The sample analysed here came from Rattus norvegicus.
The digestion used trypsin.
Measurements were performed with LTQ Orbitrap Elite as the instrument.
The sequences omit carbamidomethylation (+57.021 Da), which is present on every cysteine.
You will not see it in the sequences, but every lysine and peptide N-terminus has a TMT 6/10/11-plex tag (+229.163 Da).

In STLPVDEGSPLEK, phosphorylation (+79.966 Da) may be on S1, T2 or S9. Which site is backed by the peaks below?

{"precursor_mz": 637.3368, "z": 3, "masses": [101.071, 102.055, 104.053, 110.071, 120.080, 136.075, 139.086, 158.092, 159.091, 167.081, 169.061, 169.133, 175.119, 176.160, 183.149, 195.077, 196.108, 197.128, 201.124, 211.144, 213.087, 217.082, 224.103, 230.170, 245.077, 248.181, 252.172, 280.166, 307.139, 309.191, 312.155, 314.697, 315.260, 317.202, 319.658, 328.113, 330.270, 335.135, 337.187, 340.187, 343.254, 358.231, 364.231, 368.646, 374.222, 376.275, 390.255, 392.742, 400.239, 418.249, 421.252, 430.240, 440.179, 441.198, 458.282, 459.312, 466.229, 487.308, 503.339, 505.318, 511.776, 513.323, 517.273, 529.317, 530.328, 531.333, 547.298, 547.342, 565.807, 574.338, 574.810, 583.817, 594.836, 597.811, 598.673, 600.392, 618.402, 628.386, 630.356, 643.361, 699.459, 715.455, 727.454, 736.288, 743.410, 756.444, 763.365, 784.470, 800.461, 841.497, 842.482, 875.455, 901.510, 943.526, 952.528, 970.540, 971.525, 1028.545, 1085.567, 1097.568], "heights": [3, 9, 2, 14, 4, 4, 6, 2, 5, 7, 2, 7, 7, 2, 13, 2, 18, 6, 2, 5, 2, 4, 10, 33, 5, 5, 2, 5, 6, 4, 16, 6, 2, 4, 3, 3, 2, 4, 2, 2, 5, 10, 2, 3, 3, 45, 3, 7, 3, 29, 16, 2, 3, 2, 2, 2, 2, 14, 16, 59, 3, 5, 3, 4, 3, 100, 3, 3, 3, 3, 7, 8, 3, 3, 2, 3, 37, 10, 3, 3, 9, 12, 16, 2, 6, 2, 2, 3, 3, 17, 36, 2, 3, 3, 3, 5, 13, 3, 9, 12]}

The modification resides on S9; written in full, STLPVDEGS(+79.97)PLEK. S9 accounts for b2 at 418.249, b3 at 531.333 and b5 at 727.454, which T2 cannot do. Supporting ion data: b2 at 418.249, b3 at 531.333 and b5 at 727.454. Fit: S9, not S1.

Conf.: 99%
Identified fragments: y1 376.28, y2 505.32, y3 618.40, y4 715.46, y4^2+ 358.23, b1 317.20, b2 418.25, b3 531.33, b4 628.39, b5 727.45, b6 842.48, b7 971.53, b8 1028.55, y2-H2O 487.31, y3-H2O 600.39, y5-H3PO4 784.47, y5-H3PO4^2+ 392.74, y6-H3PO4 841.50, y6-H3PO4^2+ 421.25, y7-H3PO4 970.54, y8-H3PO4 1085.57, b2-H2O 400.24, b3-H2O 513.32, b9-H3PO4 1097.57, a2 390.26, a3 503.34, a5 699.46, a7 943.53, PV-CO internal 169.13, LP-CO internal 183.15, PV internal 197.13, LP internal 211.14, DE-CO internal 217.08, DE internal 245.08, PVD internal 312.16, PLE internal 340.19, PVDE internal 441.20, E immonium 102.06, whole tag 230.17